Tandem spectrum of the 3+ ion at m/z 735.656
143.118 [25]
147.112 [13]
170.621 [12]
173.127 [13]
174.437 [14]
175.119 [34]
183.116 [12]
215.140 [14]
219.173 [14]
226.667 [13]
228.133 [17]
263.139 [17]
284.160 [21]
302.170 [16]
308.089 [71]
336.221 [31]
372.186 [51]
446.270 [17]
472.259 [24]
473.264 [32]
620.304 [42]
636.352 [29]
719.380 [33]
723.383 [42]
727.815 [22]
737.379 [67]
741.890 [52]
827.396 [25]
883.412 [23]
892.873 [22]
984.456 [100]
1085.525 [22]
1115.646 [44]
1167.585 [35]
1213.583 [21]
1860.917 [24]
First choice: TSILC(+57.02)C(+57.02)PC(+57.02)QTTC(+57.02)SGSLGFR
Probability correct: 90%
PTMs: carbamidomethylation on C5, carbamidomethylation on C6, carbamidomethylation on C8 and carbamidomethylation on C12
Elemental formula: C88H145N27O31S4
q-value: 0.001
Protein's organism: Homo sapiens
Peak labels:
143.118 [25] "none"
147.112 [13] "none"
170.621 [12] "none"
173.127 [13] "none"
174.437 [14] "none"
175.119 [34] "y1"
183.116 [12] "none"
215.140 [14] "none"
219.173 [14] "none"
226.667 [13] "none"
228.133 [17] "none"
263.139 [17] "none"
284.160 [21] "b3-18"
302.170 [16] "b3"
308.089 [71] "none"
336.221 [31] "none"
372.186 [51] "none"
446.270 [17] "none"
472.259 [24] "none"
473.264 [32] "none"
620.304 [42] "none"
636.352 [29] "y6"
719.380 [33] "none"
723.383 [42] "y7"
727.815 [22] "none"
737.379 [67] "none"
741.890 [52] "none"
827.396 [25] "none"
883.412 [23] "y8"
892.873 [22] "none"
984.456 [100] "y9"
1085.525 [22] "y10"
1115.646 [44] "none"
1167.585 [35] "none"
1213.583 [21] "y11"
1860.917 [24] "none"

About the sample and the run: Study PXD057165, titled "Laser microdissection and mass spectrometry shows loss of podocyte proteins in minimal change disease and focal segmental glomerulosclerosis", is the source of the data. Sample source (organism): Homo sapiens. The sample: material: kidney glomeruli (laser-microdissected, FFPE biopsy); clinical group: primary focal segmental glomerulosclerosis. Enzyme: trypsin. Instrument used: Q Exactive.